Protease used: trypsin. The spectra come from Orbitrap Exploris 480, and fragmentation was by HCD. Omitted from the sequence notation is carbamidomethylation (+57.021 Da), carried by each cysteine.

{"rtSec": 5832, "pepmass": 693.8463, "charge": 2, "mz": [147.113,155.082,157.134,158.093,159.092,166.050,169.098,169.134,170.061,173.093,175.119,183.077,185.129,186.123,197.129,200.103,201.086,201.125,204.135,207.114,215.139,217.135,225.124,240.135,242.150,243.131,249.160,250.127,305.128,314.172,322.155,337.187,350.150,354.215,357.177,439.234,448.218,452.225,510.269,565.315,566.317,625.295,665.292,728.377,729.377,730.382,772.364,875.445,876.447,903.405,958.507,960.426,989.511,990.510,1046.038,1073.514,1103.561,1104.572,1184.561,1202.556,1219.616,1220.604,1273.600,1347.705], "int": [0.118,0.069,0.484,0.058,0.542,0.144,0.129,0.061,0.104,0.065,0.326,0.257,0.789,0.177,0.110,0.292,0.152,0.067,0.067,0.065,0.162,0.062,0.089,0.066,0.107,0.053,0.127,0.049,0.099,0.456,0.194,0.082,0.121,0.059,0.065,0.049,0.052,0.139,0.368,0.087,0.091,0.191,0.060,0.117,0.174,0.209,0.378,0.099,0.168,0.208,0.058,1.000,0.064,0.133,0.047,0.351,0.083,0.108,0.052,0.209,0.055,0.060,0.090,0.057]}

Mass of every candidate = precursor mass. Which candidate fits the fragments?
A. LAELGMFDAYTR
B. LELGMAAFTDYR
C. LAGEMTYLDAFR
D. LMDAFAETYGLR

A, which is LAELGMFDAYTR.

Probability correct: 0.90
Annotation:
y1	175.12
y3	439.23
y4	510.27
y5	625.30
y6	772.36
y7	903.41
y8	960.43
y9	1073.51
y10	1202.56
y11	1273.60
b2	185.13
b3	314.17
y1-NH3	158.09
a2	157.13
internal-AE-CO	173.09
internal-AE-H2O	183.08
internal-AE	201.09